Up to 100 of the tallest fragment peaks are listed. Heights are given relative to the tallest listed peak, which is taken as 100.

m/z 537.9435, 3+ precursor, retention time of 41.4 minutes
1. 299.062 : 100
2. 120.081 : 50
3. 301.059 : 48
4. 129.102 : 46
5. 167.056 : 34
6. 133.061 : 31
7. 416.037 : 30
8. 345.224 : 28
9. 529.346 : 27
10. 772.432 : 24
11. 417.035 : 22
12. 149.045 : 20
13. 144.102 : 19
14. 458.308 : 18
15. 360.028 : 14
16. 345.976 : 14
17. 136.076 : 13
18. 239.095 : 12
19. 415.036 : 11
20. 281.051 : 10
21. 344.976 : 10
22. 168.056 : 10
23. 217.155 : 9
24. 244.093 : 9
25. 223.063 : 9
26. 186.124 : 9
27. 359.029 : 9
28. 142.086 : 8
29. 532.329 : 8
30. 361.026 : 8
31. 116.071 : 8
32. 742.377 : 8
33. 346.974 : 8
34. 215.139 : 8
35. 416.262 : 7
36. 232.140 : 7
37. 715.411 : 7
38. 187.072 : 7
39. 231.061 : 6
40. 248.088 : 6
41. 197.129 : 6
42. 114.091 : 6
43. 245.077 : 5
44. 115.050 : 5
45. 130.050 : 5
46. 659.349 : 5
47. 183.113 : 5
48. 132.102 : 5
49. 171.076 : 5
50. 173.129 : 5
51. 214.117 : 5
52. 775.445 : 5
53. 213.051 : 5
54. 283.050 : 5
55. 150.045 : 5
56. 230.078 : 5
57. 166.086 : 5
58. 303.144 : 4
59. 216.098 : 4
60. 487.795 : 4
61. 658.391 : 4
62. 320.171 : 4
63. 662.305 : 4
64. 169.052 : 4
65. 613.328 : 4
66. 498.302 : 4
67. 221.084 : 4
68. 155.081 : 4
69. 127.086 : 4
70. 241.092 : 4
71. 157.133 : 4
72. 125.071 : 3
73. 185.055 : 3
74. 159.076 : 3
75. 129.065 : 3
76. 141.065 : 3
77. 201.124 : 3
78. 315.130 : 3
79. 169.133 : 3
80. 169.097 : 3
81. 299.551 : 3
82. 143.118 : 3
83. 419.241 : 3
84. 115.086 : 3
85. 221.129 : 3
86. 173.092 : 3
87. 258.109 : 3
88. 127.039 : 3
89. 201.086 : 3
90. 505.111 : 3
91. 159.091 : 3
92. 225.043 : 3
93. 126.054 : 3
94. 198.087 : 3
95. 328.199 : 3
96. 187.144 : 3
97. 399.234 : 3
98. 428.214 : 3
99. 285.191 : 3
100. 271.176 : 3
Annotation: 115.050 (y1-H2O), 120.081 (immonium F), 133.061 (y1), 136.076 (immonium Y), 230.078 (y2-H2O), 231.061 (y2-NH3), 248.088 (y2), 303.144 (b2-NH3), 320.171 (b2), 419.241 (b3), 532.329 (b4), 775.445 (b6)
Best candidate: YRVLKDQVNTFDN
Match confidence: fairly confident
Modified residues: none; Chemical formula: C71H110N20O23; Share of listed intensity explained: 15%; Species: Homo sapiens; Stretches of unproven order: Y1-R2, K5-D6, Q7-F11
Likely co-fragmented peptide: GKVNVDEVGGEALGRL, charge 3, m/z 538.30; its peaks: 132.102 (y1), 186.124 (b2), 285.191 (b3), 345.224 (y3), 399.234 (b4), 458.308 (y4), 498.302 (b5), 529.346 (y5), 613.328 (b6), 658.391 (y6), 715.411 (y7), 742.377 (b7), 772.432 (y8)

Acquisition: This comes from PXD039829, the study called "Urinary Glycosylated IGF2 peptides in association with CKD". Derived from Homo sapiens. Sample conditions: material: urine; method: CE-MS/MS, Orbitrap Velos, positive mode, HCD. Was there a digestion step? No, the peptides were measured without protease treatment.